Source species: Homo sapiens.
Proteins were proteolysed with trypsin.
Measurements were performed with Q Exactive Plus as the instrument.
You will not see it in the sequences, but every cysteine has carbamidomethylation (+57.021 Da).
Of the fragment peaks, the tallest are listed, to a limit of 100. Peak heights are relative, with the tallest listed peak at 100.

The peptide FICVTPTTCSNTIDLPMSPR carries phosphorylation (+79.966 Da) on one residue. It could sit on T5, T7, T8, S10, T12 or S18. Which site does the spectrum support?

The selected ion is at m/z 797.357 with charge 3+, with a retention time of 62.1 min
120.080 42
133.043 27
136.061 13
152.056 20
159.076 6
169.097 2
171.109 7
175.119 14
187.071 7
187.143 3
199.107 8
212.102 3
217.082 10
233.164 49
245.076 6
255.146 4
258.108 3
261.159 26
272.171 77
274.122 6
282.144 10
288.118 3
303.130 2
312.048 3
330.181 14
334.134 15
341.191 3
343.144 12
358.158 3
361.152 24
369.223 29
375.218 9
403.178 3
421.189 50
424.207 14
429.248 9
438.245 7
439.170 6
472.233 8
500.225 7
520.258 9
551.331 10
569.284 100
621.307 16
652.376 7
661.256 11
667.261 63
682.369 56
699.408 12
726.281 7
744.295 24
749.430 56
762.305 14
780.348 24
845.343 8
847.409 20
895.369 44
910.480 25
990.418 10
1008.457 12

Site: S18. Peptide: FICVTPTTCSNTIDLPMS[Phospho]PR. The fragment evidence, y5 at 667.261, y6 at 780.348 and y7 at 895.369, agrees with S18 but not with T12. On the basis of y5 at 667.261, y6 at 780.348 and y7 at 895.369, the site that fits is S18, not S10. Checked against y5 at 667.261, y6 at 780.348 and y7 at 895.369: S18 fits, no fit for T8.

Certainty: near certain
Annotation: 120.08 = imm(F), 133.04 = imm(C(cam)), 175.12 = y1, 199.11 = int(TP), 233.16 = a2, 255.15 = y2-NH3, 261.16 = b2, 272.17 = y2, 274.12 = int(IC), 303.13 = int(SNT), 334.13 = y5++, 341.19 = y3-H3PO4, 343.14 = int(CVT-H2O), 361.15 = int(CVT), 403.18 = b3-H2O, 421.19 = b3, 439.17 = y3, 472.23 = y4-H3PO4, 520.26 = b4, 569.28 = y5-H3PO4, 621.31 = b5, 661.26 = int(PTTCSN), 667.26 = y5, 682.37 = y6-H3PO4, 780.35 = y6, 895.37 = y7, 910.48 = y8-H3PO4, 1008.46 = y8